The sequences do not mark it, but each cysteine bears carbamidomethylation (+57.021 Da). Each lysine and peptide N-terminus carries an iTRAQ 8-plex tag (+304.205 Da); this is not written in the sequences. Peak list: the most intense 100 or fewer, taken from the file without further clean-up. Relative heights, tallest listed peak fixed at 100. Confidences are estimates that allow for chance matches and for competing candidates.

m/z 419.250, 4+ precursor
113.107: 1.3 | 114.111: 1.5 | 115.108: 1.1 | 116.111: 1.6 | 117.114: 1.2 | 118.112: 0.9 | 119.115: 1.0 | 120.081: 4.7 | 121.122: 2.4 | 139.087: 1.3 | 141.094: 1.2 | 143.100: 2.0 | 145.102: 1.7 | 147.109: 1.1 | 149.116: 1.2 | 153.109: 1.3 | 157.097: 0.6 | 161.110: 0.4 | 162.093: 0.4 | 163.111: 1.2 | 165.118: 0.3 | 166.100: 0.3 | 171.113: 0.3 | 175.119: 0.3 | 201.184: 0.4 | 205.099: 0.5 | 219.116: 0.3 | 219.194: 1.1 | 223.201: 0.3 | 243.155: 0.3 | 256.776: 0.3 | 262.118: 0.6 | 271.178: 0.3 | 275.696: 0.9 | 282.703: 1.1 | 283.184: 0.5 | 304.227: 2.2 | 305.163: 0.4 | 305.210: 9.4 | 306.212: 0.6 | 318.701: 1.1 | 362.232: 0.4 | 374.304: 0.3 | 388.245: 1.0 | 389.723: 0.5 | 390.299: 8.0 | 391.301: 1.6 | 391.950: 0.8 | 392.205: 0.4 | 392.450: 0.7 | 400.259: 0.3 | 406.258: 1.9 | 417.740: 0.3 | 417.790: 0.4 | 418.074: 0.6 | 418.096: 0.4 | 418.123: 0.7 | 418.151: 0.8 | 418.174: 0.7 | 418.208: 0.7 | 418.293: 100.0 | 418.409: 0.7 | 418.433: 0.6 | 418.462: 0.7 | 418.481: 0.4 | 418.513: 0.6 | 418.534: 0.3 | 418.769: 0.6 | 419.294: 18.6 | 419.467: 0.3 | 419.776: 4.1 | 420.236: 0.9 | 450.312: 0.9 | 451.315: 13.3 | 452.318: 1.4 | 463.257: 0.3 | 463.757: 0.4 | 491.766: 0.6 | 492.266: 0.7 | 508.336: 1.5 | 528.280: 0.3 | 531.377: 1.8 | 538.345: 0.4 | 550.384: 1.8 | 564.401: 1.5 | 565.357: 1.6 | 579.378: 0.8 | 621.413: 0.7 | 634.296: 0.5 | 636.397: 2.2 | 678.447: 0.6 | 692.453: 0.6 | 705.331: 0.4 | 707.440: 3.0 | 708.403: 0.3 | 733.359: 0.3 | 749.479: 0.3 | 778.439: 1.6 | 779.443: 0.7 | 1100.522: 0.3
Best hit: TPFGAFGGALK (prob. 99%)
Modified residues: only the fixed ones
Formula: C65[13C]14H124N18[15N]2O19
Monoisotopic mass: 1672.9762 Da
Explained intensity: 19%
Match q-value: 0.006
Source protein: Thiolase N-terminal domain-containing protein (PTTT1_LOCUS10788, A0A8J9X0C4)
Organism: Phaeodactylum tricornutum
Matched peaks: 113.107 tag reporter, 114.111 tag reporter, 115.108 tag reporter, 116.111 tag reporter, 117.114 tag reporter, 118.112 tag reporter, 119.115 tag reporter, 121.122 tag reporter, 262.118 FGG internal, 282.703 y2++, 305.210 whole tag, 306.212 whole tag iso1, 406.258 b1, 451.315 y1, 452.318 y1 iso1, 564.401 y2, 692.453 y4, 749.479 y5, 778.439 b5, 779.443 b5 iso1

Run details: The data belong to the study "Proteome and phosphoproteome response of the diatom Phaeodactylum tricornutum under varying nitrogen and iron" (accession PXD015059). The origin of the sample is Phaeodactylum tricornutum. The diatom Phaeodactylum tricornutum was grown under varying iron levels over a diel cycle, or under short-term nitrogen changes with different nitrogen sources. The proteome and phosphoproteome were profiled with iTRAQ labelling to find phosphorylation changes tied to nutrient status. Recorded for this sample: material: cells. The protease here was trypsin. The instrument was LTQ Orbitrap Velos.